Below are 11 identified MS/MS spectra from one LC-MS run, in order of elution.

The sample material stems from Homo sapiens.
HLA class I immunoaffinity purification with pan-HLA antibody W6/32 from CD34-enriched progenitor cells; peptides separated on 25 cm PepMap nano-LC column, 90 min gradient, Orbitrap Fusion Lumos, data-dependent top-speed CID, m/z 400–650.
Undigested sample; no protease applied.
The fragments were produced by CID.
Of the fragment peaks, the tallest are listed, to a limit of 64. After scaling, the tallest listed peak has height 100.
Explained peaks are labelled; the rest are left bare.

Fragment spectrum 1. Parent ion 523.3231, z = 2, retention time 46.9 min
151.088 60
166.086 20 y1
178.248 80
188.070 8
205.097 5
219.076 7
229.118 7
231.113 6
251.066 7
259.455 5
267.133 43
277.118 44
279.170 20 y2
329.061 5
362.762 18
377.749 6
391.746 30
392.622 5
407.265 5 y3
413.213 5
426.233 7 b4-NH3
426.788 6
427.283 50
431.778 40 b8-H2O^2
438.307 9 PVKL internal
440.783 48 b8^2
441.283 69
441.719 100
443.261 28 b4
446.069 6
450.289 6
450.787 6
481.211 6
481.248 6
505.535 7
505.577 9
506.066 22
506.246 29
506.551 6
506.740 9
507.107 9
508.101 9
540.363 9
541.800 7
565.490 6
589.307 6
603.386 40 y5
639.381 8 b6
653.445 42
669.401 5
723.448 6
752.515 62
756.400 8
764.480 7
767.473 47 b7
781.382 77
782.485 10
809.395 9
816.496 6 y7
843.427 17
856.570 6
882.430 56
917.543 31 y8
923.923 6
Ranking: {"KTNVPVKLF": "99%"}
Order not shown by the fragments: N3-V4, P5-V6

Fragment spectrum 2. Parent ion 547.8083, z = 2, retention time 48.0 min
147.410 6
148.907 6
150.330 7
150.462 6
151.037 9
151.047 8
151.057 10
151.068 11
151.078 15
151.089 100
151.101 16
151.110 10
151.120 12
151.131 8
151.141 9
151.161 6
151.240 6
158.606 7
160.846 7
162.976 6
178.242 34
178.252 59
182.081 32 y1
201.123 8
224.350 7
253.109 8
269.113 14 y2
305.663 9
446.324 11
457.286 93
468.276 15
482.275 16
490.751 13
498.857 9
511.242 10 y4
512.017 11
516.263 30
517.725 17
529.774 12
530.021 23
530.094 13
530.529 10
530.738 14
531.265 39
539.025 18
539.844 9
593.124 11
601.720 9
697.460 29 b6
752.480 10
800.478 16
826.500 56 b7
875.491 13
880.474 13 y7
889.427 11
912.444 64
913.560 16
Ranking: {"ITKQLLESY": "90%"}
Order not shown by the fragments: I1-T2, K3-L5

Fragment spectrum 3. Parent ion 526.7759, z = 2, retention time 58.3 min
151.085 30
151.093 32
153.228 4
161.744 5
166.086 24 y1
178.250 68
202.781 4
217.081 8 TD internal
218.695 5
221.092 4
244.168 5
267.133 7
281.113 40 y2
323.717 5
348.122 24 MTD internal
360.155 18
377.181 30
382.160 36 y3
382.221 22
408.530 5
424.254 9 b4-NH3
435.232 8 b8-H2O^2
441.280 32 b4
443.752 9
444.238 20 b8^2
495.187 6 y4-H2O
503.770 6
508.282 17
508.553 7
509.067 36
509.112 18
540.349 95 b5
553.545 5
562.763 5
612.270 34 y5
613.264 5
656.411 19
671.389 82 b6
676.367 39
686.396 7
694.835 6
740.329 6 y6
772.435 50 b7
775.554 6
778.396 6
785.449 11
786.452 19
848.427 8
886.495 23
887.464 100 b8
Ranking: {"KALQVMTDF": "99%"}
Order not shown by the fragments: K1-L3

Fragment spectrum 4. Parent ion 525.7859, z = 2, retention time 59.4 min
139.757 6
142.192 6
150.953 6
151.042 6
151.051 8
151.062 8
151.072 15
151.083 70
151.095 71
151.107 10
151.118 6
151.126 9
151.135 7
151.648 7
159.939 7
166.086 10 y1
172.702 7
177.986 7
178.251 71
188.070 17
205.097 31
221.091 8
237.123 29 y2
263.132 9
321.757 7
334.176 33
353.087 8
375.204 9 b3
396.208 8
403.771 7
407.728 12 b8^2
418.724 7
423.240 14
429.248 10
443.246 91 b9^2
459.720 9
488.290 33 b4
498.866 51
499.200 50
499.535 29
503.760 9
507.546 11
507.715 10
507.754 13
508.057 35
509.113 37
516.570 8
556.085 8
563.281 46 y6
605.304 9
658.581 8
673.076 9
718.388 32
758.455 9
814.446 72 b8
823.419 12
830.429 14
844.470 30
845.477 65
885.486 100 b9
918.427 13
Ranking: {"KVM(+15.99)LPTGAAF": "90%"}
Order not shown by the fragments: K1-M3, P5-A8

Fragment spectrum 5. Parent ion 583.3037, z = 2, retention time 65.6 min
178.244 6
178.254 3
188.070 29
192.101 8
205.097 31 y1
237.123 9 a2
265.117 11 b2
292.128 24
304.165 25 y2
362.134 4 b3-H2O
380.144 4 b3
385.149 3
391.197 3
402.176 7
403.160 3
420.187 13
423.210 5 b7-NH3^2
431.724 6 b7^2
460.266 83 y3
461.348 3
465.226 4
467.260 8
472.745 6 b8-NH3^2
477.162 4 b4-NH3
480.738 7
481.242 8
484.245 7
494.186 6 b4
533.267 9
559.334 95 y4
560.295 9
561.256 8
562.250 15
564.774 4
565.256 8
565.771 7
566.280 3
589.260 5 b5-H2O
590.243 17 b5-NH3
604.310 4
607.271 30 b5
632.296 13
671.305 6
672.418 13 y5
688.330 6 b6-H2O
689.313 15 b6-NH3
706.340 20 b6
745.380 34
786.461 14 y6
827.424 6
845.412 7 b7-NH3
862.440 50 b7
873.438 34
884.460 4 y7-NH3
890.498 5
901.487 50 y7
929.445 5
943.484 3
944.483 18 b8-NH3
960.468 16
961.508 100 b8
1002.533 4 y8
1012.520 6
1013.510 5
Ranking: {"YTDNLVRVW": "99%"}
Order not shown by the fragments: none
Further peaks fit a co-eluting peptide: RM(+15.99)WAAIQSW (2+), giving 292.128 y2, 420.187 y3, 533.267 y4, 561.256 b4, 604.310 y5, 632.296 b5, 745.380 b6, 873.438 b7, 960.468 b8

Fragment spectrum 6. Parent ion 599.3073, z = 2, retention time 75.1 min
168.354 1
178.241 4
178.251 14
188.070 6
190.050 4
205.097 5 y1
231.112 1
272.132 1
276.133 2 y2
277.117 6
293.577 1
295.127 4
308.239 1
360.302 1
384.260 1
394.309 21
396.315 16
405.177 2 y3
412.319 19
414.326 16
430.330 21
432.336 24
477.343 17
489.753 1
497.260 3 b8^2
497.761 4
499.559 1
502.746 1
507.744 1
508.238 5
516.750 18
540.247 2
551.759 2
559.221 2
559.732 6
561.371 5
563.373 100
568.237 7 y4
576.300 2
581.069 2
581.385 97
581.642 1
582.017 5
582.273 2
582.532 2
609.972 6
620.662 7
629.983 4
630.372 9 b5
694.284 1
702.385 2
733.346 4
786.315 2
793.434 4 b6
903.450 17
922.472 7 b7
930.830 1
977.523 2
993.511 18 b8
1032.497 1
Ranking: {"NVRFIYEAW": "90%"}
Order not shown by the fragments: N1-I5

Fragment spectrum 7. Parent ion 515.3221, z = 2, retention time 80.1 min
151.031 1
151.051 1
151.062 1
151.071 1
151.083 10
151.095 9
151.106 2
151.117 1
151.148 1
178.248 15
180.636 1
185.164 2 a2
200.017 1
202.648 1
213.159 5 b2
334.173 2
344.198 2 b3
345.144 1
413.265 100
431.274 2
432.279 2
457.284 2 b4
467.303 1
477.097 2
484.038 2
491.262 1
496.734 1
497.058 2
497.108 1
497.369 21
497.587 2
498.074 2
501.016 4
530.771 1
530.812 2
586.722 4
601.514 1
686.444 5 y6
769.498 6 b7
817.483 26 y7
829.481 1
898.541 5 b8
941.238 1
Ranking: {"VLMIKALEL": "99%"}
Order not shown by the fragments: V1-L2, K5-L7

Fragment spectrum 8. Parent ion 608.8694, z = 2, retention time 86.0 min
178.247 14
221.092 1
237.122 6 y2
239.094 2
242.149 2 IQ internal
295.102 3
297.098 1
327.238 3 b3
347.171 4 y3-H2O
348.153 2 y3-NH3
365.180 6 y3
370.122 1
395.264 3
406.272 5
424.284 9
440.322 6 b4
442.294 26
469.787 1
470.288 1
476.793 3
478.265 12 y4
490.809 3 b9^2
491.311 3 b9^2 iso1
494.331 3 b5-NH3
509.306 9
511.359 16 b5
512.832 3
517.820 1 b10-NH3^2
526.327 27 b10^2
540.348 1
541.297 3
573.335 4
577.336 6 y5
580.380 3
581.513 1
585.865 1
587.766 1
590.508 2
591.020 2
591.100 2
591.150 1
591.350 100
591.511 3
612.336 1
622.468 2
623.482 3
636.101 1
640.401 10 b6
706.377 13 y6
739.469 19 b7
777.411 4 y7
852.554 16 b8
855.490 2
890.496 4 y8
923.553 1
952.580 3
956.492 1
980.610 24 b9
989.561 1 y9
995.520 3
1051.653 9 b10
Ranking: {"KVVLAEVIQAF": "99%"}
Order not shown by the fragments: K1-V2

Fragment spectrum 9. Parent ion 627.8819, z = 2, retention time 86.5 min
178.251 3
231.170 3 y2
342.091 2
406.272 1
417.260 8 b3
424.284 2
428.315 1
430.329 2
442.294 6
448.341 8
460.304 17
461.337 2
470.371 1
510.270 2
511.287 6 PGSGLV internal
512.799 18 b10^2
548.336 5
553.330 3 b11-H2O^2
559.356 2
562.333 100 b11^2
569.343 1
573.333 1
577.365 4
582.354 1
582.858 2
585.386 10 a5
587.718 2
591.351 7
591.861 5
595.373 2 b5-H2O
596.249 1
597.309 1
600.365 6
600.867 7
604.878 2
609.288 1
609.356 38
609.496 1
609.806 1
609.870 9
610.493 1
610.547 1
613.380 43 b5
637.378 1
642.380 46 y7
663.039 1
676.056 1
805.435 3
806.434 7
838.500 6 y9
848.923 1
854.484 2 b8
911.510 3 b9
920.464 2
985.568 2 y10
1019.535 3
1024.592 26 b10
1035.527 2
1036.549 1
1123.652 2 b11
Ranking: {"RLFPVPGSGLVL": "99%"}
Order not shown by the fragments: R1-L2, P4-V5, P6-S8

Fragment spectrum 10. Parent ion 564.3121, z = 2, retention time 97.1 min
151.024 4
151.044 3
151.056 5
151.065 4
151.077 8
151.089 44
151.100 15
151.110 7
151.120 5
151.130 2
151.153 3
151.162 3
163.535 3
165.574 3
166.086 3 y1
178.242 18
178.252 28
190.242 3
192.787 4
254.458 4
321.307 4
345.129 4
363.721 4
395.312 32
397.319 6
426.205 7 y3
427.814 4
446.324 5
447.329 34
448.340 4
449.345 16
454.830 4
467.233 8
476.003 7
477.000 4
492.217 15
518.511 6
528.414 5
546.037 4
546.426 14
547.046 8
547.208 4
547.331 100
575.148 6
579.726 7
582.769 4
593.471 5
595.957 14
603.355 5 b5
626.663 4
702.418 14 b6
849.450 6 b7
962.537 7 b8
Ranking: {"KVFDLVM(+15.99)LF": "90%"}
Order not shown by the fragments: K1-L5

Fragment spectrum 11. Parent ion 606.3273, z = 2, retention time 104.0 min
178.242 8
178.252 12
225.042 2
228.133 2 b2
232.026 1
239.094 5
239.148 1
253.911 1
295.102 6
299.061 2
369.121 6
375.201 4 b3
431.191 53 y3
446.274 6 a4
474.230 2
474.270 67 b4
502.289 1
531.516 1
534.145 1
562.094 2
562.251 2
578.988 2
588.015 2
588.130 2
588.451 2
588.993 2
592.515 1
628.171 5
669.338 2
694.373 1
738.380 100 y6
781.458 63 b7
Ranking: {"VQFVPPLPEW": "90%"}
Order not shown by the fragments: V1-Q2, P5-L7, P8-W10